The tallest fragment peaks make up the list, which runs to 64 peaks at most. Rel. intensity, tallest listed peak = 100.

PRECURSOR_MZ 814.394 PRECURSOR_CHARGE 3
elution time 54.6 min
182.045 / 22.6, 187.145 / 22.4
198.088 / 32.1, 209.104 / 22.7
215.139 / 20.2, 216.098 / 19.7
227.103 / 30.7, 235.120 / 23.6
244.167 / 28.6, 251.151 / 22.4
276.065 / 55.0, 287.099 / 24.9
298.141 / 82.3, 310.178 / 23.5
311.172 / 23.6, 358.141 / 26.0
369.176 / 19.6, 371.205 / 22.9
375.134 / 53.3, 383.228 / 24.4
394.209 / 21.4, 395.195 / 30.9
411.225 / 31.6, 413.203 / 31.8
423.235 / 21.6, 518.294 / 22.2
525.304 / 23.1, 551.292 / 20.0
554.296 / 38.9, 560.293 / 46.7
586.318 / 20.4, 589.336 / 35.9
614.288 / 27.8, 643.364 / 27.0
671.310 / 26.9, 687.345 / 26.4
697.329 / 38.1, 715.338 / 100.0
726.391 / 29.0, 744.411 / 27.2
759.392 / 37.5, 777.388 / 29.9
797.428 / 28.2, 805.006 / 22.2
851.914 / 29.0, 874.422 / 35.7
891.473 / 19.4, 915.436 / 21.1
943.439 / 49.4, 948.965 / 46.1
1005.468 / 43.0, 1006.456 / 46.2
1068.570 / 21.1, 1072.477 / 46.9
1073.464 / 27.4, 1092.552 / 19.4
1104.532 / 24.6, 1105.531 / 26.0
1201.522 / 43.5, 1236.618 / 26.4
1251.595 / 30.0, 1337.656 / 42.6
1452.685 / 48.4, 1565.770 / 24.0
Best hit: RVDENTPMEETASALAHAVQSGK
Match confidence: high
Calculated monoisotopic mass: 2440.1653 Da
Explained intensity: 24%
Cleavages seen: 10 of 22
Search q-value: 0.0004
Residues the ladder does not order: R1-D3, E4-N5, P7-M8, T11-L15, V19-K23
Annotation:
y5+	518.294
y6+	589.336
y7+	726.391
y8+	797.428
b3+	371.205
b5+	614.288
b6+	715.338
b8+	943.439
b9+	1072.477
b10+	1201.522
b6-H2O+	697.329
a6+	687.345
a8+	915.436

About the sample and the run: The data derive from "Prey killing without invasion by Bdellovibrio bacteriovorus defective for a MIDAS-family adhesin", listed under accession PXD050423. Urea denaturation, TCEP reduction, chloroacetamide alkylation, LysC and trypsin digestion, C18 stage-tip desalting; nanoLC (C18, 120 min gradient) on Q Exactive, DDA, HCD. The sample: organism: Escherichia coli prey with Bdellovibrio bacteriovorus predator; strain: B. bacteriovorus HD100 Δbd0875 on E. coli S17-1; material: empty bdelloplasts enriched by Percoll gradient; genotype: predator deletion of bd0875 (MIDAS adhesin). Peptides were produced with trypsin as the protease. Tandem mass spectra were obtained on Q Exactive by means of HCD fragmentation.